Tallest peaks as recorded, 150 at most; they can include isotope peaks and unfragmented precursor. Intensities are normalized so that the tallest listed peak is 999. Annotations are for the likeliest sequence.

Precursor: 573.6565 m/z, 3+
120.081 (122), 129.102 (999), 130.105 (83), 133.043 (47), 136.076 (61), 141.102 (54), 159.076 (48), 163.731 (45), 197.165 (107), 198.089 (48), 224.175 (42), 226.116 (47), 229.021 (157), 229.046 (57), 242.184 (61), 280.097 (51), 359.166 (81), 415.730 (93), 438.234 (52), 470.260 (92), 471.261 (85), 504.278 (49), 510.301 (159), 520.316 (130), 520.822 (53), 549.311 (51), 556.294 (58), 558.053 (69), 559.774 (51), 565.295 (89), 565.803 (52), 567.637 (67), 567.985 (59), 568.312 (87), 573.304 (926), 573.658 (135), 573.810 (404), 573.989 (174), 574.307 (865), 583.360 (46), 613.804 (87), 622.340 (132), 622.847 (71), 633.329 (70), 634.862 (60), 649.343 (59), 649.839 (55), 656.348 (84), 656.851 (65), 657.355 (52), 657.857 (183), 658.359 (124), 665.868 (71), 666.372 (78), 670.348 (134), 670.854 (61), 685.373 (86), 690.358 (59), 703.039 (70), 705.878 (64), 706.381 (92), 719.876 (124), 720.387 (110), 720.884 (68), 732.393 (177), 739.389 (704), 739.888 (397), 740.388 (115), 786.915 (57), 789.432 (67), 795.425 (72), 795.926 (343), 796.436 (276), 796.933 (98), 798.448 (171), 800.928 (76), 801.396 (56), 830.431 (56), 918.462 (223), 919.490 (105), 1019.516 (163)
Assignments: imm Y at 136.076, b2-H2O+ at 224.175, b2+ at 242.184, y7++ at 415.730, precursor-NH3+++ at 567.985, precursor+++ at 573.658, precursor+++ isotope at 573.989, y11++ at 622.340, y11++ isotope at 622.847, y12-NH3++ at 649.343, y12-NH3++ isotope at 649.839, y12++ at 657.857, y12++ isotope at 658.359, b12++ at 666.372, y13++ at 739.389, y13++ isotope at 739.888, y13++ 2nd isotope at 740.388, y14-H2O++ at 786.915, y14++ at 795.926, y7+ at 830.431
Possible sequences: {"KLYAGLKDLAEERRG": "90%"}
Formula: C75H127N23O23
Theoretical neutral mass: 1717.9475 Da
Error: +0.1 ppm
Bonds covered: 6 of 14
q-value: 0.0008
Protein match: Spectrin beta chain, non-erythrocytic 1 (SPTBN1, Q01082)
Location: 1678-1692
Organism: Homo sapiens
Precursor neutral mass: 1717.948 Da
Order not fixed by the main ion series: G5-D8, L9-E12, R13-G15

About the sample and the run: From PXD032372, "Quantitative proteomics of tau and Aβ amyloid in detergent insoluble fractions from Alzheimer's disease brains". Sample: Homo sapiens. The sample: material: frontal cortex; clinical group: Alzheimer's disease. Enzyme: Lys-N. The mass spectrometer used was Orbitrap Eclipse, with HCD as the fragmentation method.